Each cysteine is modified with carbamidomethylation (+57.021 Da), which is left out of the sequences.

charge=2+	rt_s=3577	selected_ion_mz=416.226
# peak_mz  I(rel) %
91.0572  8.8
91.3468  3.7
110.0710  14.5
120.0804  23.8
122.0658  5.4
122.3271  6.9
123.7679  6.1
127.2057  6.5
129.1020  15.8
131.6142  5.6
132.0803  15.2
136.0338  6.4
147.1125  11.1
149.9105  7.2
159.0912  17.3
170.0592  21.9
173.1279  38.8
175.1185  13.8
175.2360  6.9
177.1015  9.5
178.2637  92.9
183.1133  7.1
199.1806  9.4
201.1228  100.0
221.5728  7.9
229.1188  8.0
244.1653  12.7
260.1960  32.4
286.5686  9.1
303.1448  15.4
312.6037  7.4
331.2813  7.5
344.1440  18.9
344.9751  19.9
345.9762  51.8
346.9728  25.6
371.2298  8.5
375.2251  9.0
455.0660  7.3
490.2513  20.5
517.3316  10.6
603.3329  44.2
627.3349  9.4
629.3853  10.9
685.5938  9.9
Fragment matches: 201.1228 is a2; 603.3329 is y5; 260.1960 is y2; 490.2513 is y4; 344.1440 is int LDD; 129.1020 is y1-H2O; 147.1125 is y1; 375.2251 is y3; 229.1188 is b2
Match: DLLDDLK - 0.50 or DLIDDLK - 0.50

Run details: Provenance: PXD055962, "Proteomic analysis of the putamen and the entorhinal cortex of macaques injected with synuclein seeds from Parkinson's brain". Recorded for this sample: organism: Papio (baboon). Proteolysis: trypsin. Instrument: Orbitrap Fusion Lumos (fragmentation by HCD).